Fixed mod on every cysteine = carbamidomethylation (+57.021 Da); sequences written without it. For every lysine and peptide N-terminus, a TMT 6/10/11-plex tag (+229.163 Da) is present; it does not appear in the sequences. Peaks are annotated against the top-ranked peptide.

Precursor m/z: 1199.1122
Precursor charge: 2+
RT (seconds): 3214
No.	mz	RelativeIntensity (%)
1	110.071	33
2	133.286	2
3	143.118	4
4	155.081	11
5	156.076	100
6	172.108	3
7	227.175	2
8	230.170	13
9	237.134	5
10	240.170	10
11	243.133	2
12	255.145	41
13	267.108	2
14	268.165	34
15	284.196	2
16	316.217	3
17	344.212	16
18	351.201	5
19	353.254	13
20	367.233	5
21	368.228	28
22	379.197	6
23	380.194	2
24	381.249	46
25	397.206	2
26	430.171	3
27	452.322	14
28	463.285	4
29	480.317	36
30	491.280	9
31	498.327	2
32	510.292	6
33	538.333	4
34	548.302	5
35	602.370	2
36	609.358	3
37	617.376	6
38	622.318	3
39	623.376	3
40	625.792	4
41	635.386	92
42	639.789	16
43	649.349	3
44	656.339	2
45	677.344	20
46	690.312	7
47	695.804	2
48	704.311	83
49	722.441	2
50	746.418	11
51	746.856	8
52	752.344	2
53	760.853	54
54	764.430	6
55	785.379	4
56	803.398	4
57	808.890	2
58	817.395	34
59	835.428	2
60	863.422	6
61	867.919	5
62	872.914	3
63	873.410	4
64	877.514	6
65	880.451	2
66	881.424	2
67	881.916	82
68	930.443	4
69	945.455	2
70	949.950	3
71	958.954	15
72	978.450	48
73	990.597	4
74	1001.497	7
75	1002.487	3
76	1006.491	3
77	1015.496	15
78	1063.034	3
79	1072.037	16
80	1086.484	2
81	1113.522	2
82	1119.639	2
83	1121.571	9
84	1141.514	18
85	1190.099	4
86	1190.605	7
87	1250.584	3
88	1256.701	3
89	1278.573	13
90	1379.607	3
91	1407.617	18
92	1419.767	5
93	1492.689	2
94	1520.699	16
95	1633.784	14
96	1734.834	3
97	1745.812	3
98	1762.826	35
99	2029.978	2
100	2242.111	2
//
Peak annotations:
y1 156.076
y2 255.145
y3 368.228
y5 538.333
y6 635.386
y7 764.430
y8 877.514
y9 990.597
y10 1119.639
y11 1256.701
y12 1419.767
b1 344.212
b2 491.280
b3 548.302
b4 677.344
b5 863.422
b6 978.450
b7 1141.514
b8 1278.573
b9 1407.617
b9++ 704.311
b10 1520.699
b10++ 760.853
b11 1633.784
b11++ 817.395
b12 1762.826
b12++ 881.916
b13++ 930.443
b14++ 958.954
b15 2029.978
b15++ 1015.496
b16++ 1072.037
b17++ 1121.571
y2-H2O 237.134
y7-H2O 746.418
b9-NH3++ 695.804
b10-NH3++ 752.344
b11-NH3++ 808.890
b12-NH3 1745.812
b12-H2O++ 872.914
b12-NH3++ 873.410
b14-H2O++ 949.950
b15-H2O++ 1006.491
b16-H2O++ 1063.034
a1 316.217
a2 463.285
a4 649.349
a5 835.428
a7 1113.522
a8 1250.584
a12 1734.834
p-H2O++ 1190.099
internal-PG 155.081
internal-IL 227.175
internal-EI 243.133
internal-HE 267.108
internal-PGI 268.165
internal-GIL 284.196
internal-HEI 380.194
internal-PGIL 381.249
internal-LEPG 397.206
internal-YHE 430.171
internal-PGILV 480.317
immonium H 110.071
whole tag 230.170
p-H2O++ iso1 1190.605
Top hit: NFGEWDYHEILEPGILVH
Estimated probability: 0.99
Modifications: only the fixed ones; Precursor mass error: +3.9 ppm; Bonds covered: 17 of 17; Source protein: Dissimilatory-type sulfite reductase subunit beta (dsrB, A0A6P1ZKV4); Protein's organism: Oceanidesulfovibrio marinus; Precursor neutral mass: 2396.210 Da; Order not fixed by the main ion series: none

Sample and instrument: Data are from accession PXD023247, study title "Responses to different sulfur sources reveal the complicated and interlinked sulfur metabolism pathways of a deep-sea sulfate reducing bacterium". The sample was obtained from Oceanidesulfovibrio marinus. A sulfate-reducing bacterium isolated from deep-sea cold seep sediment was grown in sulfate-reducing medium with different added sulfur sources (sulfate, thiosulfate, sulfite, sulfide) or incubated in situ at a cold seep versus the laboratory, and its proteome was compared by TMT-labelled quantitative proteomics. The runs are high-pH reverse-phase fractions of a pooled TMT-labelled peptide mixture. Sample details: run type: fraction series; strain: CS1; material: cells. The protease here was trypsin. Which instrument and fragmentation? Q Exactive Plus and HCD.